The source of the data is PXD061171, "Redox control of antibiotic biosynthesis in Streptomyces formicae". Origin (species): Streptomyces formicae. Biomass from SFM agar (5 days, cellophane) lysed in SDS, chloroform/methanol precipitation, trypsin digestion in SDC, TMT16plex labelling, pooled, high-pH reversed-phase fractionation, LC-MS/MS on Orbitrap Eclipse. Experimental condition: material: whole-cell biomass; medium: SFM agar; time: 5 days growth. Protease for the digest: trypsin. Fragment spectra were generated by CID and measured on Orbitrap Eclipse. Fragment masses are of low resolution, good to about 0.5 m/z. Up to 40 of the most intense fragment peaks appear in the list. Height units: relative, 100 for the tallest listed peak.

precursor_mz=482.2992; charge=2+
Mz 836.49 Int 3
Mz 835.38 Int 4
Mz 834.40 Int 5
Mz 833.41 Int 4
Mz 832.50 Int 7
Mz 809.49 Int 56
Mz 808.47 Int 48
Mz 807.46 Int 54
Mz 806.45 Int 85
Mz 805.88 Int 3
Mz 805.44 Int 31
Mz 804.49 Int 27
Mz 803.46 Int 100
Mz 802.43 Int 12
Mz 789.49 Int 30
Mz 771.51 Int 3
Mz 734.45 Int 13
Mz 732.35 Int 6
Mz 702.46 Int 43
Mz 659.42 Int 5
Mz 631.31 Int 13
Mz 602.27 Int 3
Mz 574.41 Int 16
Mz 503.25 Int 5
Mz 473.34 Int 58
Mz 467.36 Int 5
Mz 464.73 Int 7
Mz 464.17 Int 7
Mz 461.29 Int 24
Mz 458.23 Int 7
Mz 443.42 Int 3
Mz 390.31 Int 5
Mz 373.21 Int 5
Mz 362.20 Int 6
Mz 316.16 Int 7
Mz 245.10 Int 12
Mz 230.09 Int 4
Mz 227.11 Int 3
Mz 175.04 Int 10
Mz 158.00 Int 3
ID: (+304.21)-GVLGASR
Probability: 80%
Not ruled out: (+304.21)-GVIGASR - 20%
Matched peaks (first sequence): 158.00 is y1-NH3 | 175.04 is y1 | 245.10 is y2-NH3 | 316.16 is y3-NH3 | 362.20 is b1 | 373.21 is y4-NH3 | 390.31 is y4 | 443.42 is b2-H2O | 461.29 is b2 | 473.34 is prec-H2O(2+) | 503.25 is y5 | 574.41 is b3 | 602.27 is y6 | 631.31 is b4 | 702.46 is b5 | 771.51 is b6-H2O | 789.49 is b6